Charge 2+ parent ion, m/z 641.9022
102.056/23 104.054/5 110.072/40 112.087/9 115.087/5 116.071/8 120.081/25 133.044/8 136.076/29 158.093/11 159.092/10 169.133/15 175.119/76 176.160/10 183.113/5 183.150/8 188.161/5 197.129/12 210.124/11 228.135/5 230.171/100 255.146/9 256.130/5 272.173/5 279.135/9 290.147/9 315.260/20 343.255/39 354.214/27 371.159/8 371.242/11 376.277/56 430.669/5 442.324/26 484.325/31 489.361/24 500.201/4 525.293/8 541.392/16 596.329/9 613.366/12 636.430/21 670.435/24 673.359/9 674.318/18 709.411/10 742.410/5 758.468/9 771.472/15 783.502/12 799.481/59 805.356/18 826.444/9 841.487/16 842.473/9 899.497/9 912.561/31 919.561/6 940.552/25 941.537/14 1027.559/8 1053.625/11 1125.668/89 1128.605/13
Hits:
1. (tmt)-LVVEELPVR (confident, 99%)
PTMs: a TMT 6/10/11-plex tag on the N-terminus
Precursor mass error: +3.1 ppm
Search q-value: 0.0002
From protein: Titin (TTN, Q8WZ42)
Residues: 12132-12140
Order not fixed by the main ion series: P7-V8
Assignments: 175.119: y1 | 371.242: y3 | 484.325: y4 | 613.366: y5 | 742.410: y6 | 841.487: y7 | 940.552: y8 | 343.255: b1 | 442.324: b2 | 541.392: b3 | 670.435: b4 | 799.481: b5 | 912.561: b6 | 158.093: y1-NH3 | 354.214: y3-NH3 | 315.260: a1 | 102.056: imm. E | 112.087: imm. R-NH3 | 230.171: whole tag

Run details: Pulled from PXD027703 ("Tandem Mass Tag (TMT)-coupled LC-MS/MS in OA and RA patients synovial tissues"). Sampled organism(s): Homo sapiens. Sample details: run type: fraction series; material: synovial tissue; mixed groups: rheumatoid arthritis pools and osteoarthritis pools; extract: high pH reversed-phase peptide fraction. Proteolysis: trypsin. Which instrument and fragmentation? Q Exactive and HCD.